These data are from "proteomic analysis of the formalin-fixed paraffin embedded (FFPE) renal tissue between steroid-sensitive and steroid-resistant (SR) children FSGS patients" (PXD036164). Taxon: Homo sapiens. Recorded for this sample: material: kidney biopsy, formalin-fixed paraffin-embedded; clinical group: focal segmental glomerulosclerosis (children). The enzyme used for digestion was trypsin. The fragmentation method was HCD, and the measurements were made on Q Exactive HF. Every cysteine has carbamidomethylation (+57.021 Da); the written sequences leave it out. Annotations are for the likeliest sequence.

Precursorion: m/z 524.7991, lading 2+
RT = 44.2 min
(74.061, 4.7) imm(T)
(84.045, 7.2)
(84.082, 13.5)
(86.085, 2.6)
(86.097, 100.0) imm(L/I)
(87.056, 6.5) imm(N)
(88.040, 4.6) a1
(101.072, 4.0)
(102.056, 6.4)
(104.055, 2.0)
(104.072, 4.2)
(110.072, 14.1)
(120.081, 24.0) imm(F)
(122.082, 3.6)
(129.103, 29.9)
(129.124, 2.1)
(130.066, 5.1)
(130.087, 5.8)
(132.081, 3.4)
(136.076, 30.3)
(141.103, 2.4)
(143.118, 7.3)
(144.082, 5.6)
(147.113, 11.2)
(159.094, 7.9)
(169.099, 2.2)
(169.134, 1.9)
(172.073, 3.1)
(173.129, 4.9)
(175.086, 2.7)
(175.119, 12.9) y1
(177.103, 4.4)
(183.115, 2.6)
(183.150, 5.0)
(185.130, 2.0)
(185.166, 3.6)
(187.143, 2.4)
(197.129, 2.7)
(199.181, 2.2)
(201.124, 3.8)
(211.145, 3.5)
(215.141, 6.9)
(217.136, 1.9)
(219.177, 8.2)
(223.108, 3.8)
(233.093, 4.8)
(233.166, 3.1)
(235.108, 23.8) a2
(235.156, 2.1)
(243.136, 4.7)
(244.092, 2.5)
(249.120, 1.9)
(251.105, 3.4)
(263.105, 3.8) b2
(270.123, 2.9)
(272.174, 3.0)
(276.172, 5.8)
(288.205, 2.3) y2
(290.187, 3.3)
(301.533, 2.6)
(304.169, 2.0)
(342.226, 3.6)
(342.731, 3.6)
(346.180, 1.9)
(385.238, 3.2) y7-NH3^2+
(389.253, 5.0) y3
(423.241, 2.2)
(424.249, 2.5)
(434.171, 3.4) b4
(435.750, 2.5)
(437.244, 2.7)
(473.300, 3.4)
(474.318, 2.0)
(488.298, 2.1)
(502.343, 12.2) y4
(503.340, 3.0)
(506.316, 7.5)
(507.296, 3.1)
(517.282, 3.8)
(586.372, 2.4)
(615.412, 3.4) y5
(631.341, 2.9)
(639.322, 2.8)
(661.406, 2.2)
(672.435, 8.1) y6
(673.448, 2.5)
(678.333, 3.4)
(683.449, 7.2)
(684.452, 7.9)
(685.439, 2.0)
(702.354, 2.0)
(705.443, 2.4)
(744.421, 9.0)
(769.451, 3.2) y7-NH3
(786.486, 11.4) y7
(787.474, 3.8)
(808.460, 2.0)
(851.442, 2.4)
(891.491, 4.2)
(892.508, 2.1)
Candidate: DFNGILTIR [90%]
PTMs: none; Molecular formula: C47H77N13O14; Calculated monoisotopic mass: 1047.5713 Da; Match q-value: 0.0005; Protein: Basement membrane-specific heparan sulfate proteoglycan core protein (HSPG2, P98160); Location: 1820-1828; Taxon: Homo sapiens; Neutral mass: 1047.584 Da; Order not fixed by the main ion series: D1-F2